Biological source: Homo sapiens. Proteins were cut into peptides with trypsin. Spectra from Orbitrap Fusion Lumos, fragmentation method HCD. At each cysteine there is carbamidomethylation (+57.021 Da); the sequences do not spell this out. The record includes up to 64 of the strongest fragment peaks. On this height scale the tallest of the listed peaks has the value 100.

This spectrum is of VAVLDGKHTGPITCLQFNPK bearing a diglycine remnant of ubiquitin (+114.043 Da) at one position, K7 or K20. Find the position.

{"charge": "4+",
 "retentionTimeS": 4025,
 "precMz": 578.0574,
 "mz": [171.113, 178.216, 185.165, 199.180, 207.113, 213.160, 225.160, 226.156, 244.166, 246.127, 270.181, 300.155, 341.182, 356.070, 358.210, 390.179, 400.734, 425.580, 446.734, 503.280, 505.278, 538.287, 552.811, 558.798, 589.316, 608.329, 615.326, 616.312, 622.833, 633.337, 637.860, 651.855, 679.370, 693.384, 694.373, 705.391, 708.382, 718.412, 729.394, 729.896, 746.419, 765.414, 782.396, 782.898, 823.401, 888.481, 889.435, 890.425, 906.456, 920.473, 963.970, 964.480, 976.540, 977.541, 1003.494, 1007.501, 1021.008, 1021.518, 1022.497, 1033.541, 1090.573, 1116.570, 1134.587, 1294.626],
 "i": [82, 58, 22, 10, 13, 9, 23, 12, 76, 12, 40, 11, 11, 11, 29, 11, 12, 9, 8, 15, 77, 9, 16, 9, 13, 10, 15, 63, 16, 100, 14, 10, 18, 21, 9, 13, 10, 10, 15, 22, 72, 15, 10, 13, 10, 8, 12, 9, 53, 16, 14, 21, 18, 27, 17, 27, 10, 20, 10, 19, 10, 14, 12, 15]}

The location is K7: VAVLDGK(+114.04)HTGPITCLQFNPK. y2 at 244.166, y4 at 505.278 and y5 at 633.337 can be matched with the modification on K7, but not with it on K20.

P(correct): 0.99
Marked peaks:
b2	171.113
int. VL-CO	185.165
int. VL	213.160
y2-H2O	226.156
y2	244.166
b3	270.181
y3-NH3	341.182
y3	358.210
int. QFN	390.179
y4	505.278
b10-NH3++	538.287
y5-NH3	616.312
y5	633.337
b12++	651.855
b13-H2O++	693.384
y6-NH3	729.394
y6	746.419
b14++	782.396
b14++ iso1	782.898
y7-NH3	889.435
y7	906.456
y16++	963.970
y8	1007.501
b18++	1033.541